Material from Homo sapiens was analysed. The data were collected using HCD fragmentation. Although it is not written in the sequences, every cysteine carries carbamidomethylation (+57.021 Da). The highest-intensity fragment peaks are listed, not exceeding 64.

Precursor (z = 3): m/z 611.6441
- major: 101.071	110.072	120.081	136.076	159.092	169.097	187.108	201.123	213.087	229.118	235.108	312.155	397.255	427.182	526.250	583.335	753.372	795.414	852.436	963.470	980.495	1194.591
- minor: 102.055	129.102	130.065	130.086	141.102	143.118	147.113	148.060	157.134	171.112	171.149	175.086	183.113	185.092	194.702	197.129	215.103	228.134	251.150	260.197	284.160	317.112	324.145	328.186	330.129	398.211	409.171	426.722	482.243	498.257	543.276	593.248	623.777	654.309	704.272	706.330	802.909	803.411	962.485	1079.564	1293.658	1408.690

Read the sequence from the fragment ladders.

Neutral precursor mass: 1831.910 Da, from m/z 611.6441 at charge 3+.

y series | from C-terminus | start H2O + H+ (19.018):
y1 147.113: +128.095 = K
y2 260.197: +113.084 = L/I
y3 397.255: +137.058 = H
y4 583.335: +186.080 = W
y6 795.414: +212.079 = a gap consistent with D + P
y7 852.436: +57.022 = G
y8 980.495: +128.059 = Q
y9 1079.564: +99.069 = V
y10 1194.591: +115.027 = D
y11 1293.658: +99.067 = V
y12 1408.690: +115.032 = D
The last y ion falls 424.23 short of MH+, which corresponds to an open gap

b ladder (N-terminus first), start = proton (1.007):
b2 229.118: +228.111 = a gap consistent with D + L/I, or E + V, or M + P
b3 328.186: +99.068 = V

Between the cleavages of b 328.186 and y 1408.690, by the precursor mass: 97.05 = P

So far the sequence reads {228.111}VPDVDVQG{212.079}WHLK, with masses in place of the unread parts. Leu and Ile weigh the same, so both are written L.

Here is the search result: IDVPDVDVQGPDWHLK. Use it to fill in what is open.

228.111 Da is ID, whose residues add up to 228.111.
212.079 Da is PD, whose residues add up to 212.080.
Total: 1831.910 Da calculated, 1831.910 Da from the precursor.

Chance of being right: 0.99
Interpreted peaks: 229.118 [b2]; 427.182 [internal DVPD]; 852.436 [y7]; 213.087 [internal PD]; 201.123 [a2]; 963.470 [b9-H2O]; 526.250 [internal PDVDV]; 753.372 [y13++]; 312.155 [internal DVP]; 583.335 [y4]; 795.414 [y6]; 187.108 [internal DV-CO]; 1194.591 [y10]; 397.255 [y3]; 980.495 [y8]; 159.092 [immonium W]; 110.072 [immonium H]; 101.071 [immonium Q]; 147.113 [y1]; 1079.564 [y9]; 185.092 [internal PD-CO]; 129.102 [y1-H2O]; 654.309 [internal PDVDVQ]; 260.197 [y2]; 215.103 [internal DV]; 328.186 [b3]; 962.485 [y8-H2O]; 1408.690 [y12]; 130.086 [y1-NH3]; 330.129 [internal DVD]; 251.150 [internal HL]; 1293.658 [y11]; 803.411 [y14++ isotope]; 802.909 [y14++]; 324.145 [internal WH]; 228.134 [internal VQ]; 398.211 [y6++]; 426.722 [y7++]; 197.129 [internal VP]